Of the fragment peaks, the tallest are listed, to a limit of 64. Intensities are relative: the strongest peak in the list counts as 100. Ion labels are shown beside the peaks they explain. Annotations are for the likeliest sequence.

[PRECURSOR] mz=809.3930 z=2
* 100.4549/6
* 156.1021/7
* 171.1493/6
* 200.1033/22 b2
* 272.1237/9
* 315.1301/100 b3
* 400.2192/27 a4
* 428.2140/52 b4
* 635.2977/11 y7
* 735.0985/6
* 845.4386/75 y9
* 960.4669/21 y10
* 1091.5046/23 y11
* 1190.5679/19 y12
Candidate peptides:
  [+43.0058]-GVDIVMDPLGGSDTAK [40%]
Measured neutral mass: 1616.771 Da

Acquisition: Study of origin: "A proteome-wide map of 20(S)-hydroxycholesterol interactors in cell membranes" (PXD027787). organism=Mus musculus. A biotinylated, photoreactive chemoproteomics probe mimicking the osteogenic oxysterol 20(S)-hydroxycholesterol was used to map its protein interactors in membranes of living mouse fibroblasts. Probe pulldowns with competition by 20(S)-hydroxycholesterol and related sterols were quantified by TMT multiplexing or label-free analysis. Sample conditions: strain: NIH3T3; material: cell lysate; extract: biotinylated 20(S)-hydroxycholesterol probe pulldown. Peptides were generated by digestion with trypsin. The fragments were produced by HCD.